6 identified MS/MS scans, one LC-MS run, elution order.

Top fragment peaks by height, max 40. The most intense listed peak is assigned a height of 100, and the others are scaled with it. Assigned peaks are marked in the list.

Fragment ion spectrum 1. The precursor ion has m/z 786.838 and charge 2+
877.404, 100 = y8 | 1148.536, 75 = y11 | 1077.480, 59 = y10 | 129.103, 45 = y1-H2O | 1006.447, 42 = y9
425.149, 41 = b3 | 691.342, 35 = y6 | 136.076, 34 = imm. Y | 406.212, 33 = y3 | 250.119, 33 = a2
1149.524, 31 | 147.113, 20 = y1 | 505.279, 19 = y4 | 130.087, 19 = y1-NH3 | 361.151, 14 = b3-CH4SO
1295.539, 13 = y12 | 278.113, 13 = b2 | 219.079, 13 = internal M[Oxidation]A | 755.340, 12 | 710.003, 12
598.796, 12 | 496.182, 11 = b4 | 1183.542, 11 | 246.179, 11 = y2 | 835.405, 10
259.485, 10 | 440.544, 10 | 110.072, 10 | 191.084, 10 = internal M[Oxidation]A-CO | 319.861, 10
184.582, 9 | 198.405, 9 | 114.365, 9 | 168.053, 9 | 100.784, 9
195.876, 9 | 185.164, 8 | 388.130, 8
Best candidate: NYM[Oxidation]AAEGEGEVC[Carbamidomethyl]VK
Confidence in the match: 0.99
Bonds covered: 10 of 13 | Taxon: Homo sapiens | Residues the ladder does not order: N1-Y2, G7-E8, G9-E10

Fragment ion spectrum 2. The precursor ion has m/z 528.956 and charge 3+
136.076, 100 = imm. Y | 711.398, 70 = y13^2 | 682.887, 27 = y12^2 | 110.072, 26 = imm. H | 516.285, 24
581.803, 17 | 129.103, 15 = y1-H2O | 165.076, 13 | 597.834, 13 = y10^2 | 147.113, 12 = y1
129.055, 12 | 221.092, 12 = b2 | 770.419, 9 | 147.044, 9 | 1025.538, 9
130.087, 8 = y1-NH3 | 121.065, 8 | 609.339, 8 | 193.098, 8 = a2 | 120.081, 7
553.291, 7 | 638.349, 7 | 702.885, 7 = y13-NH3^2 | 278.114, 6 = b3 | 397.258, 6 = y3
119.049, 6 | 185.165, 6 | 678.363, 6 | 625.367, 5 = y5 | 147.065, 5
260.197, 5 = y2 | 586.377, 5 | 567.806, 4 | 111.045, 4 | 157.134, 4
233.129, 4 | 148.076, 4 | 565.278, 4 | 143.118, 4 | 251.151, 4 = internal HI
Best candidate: YGGLGREVQVEHIK
Confidence in the match: 0.99
Bonds covered: 8 of 13 | Taxon: Homo sapiens | Residues the ladder does not order: G5-Q9, V10-E11

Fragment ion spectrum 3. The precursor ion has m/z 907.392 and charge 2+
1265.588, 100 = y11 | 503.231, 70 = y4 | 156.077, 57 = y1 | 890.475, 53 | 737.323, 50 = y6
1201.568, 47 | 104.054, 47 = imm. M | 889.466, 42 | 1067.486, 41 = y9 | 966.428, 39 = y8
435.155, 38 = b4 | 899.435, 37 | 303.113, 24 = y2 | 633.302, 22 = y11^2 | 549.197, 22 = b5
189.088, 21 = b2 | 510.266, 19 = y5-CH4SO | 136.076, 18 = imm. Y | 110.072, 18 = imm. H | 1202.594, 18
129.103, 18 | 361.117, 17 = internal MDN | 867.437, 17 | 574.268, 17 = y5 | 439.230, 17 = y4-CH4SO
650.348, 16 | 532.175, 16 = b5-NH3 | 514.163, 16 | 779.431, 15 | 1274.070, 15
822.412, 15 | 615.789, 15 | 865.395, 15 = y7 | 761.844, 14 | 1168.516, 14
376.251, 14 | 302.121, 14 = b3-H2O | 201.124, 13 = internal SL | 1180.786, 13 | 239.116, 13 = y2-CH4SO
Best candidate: STMDNPTTTQYASLM[Oxidation]H
Confidence in the match: 0.99
Bonds covered: 11 of 15 | Taxon: Homo sapiens | Residues the ladder does not order: S1-T2, M3-D4, P6-T7, S13-L14

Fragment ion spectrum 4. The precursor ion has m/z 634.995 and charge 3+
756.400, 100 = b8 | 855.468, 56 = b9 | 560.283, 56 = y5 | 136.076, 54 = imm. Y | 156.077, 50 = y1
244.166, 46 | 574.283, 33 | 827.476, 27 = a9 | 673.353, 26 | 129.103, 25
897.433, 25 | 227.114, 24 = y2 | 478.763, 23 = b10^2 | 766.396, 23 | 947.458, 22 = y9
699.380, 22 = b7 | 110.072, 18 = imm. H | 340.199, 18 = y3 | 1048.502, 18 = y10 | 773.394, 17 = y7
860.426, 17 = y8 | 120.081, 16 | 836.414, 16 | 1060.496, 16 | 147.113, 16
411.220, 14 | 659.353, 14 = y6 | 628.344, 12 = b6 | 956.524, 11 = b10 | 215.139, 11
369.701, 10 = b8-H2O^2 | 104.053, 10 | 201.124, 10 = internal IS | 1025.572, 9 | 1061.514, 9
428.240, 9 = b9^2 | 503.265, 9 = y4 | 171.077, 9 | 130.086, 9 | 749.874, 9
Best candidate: DGRISVAGVTSSNVGYLAH
Confidence in the match: 0.99
Bonds covered: 13 of 18 | Taxon: Homo sapiens | Residues the ladder does not order: D1-V6

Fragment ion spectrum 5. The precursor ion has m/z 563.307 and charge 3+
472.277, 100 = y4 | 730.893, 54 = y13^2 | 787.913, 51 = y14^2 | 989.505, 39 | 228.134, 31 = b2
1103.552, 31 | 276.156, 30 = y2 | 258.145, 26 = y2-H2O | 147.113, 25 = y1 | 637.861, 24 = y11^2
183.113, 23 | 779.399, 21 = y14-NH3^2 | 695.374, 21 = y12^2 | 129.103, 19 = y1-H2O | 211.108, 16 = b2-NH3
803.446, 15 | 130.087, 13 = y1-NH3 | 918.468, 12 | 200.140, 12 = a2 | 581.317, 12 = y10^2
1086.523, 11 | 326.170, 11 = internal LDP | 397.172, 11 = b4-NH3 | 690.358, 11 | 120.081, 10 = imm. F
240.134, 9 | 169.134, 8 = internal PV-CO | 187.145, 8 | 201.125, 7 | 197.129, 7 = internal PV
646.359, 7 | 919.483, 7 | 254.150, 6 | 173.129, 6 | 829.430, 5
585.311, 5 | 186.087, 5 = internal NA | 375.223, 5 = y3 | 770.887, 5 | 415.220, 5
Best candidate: LNADLFRGTLDPVEK
Confidence in the match: 0.98
Bonds covered: 9 of 14 | Taxon: Homo sapiens | Residues the ladder does not order: F6-D11

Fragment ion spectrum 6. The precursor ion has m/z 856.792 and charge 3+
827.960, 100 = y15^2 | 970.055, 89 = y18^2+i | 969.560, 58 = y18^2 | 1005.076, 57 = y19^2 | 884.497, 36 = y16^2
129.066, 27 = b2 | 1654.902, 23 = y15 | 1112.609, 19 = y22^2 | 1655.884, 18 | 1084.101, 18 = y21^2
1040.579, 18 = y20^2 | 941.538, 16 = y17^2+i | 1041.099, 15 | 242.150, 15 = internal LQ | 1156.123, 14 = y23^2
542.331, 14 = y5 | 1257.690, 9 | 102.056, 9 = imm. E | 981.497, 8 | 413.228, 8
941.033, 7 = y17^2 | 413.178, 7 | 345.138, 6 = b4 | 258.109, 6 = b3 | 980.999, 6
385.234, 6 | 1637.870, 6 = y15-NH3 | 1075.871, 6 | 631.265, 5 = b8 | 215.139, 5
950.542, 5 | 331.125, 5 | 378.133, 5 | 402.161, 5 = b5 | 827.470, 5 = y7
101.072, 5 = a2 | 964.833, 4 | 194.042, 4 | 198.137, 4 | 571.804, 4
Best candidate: GAESGSAAGLLPTSILQSTERPAQVK
Confidence in the match: 0.90
Bonds covered: 12 of 25 | Taxon: Homo sapiens | Residues the ladder does not order: G1-A2, P12-T19, E20-R21, P22-K26

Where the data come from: Taxon: Homo sapiens. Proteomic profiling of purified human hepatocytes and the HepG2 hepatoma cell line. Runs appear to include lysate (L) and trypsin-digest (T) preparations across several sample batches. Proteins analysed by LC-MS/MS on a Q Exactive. The sample: method: Q Exactive, LC-MS/MS. Fragmentation | HCD.